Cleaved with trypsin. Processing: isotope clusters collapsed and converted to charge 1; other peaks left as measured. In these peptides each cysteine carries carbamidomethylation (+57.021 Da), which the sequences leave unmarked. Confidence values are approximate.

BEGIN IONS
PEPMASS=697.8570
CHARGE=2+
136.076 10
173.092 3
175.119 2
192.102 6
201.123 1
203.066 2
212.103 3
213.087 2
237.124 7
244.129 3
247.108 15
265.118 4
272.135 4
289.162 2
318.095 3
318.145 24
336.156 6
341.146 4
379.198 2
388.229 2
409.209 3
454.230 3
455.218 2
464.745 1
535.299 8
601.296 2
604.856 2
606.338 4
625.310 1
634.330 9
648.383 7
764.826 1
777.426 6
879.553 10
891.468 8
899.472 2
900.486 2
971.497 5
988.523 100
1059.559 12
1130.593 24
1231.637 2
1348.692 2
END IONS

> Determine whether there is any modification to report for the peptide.
Nope.

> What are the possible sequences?
1) YTAAPNEIFVNR (0.99)

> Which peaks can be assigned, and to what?
175.119: y1, 289.162: y2, 388.229: y3, 535.299: y4, 648.383: y5, 777.426: y6, 891.468: y7, 988.523: y8, 1059.559: y9, 1130.593: y10, 1231.637: y11, 265.118: b2, 336.156: b3, 272.135: y2-NH3, 971.497: y8-NH3, 247.108: b2-H2O, 318.145: b3-H2O, 237.124: a2, 173.092: internal TA, 212.103: internal PN, 244.129: internal TAA, 341.146: internal PNE, 454.230: internal PNEI, 601.296: internal PNEIF, 136.076: imm(Y)

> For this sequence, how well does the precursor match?
Theoretical m/z = 697.8568, thus error = +0.3 ppm.